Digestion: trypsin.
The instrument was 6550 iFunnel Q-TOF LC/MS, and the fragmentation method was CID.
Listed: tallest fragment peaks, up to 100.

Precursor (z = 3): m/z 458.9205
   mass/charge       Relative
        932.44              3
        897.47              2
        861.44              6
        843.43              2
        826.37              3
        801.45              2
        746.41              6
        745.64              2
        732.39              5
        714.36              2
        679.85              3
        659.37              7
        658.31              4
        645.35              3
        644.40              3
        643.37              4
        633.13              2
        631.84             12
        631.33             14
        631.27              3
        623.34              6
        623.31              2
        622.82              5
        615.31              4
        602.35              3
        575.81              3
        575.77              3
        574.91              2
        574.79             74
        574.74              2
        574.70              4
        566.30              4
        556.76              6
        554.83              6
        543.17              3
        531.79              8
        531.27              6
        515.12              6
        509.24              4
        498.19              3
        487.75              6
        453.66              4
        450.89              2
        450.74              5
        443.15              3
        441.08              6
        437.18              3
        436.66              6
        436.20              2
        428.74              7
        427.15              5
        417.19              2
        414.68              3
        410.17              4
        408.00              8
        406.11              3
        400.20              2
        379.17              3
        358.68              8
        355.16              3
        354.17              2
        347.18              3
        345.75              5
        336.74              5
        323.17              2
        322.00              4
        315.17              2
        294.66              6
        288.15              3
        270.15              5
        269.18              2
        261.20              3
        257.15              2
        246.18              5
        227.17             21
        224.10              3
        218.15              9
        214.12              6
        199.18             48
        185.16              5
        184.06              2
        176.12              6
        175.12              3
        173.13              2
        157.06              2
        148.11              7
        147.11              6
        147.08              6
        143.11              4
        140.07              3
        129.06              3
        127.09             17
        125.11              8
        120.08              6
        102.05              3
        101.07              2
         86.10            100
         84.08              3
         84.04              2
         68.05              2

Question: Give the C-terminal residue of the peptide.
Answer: Lysine (K).

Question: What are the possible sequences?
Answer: ILSSIEQKEEAK
Estimated probability: 0.98

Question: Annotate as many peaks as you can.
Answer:
84.08 → K-NH3 immonium
86.10 → L/I immonium
101.07 → Q immonium
147.11 → y1
199.18 → a2
218.15 → y2
227.17 → b2
270.15 → LSS-H2O internal
288.15 → LSS internal
531.27 → y9++
574.79 → y10++
622.82 → y11-NH3++
631.33 → y11++
643.37 → b6
732.39 → y6
843.43 → y7-H2O
861.44 → y7

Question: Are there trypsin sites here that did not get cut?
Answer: The chain stayed uncut after K8, which makes 1.

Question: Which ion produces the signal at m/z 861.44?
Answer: The peak at m/z 861.44 is assigned to y7, which represents the last 7 residues (EQKEEAK), charge 1+.

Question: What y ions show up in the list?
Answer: y1, y2, y6, y7, y9, y10 and y11.

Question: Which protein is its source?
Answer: 14-3-3-like protein D (L484_004812, W9RKB8, Morus notabilis), residues 63 to 74; the same sequence is also encoded elsewhere (other genes: 1).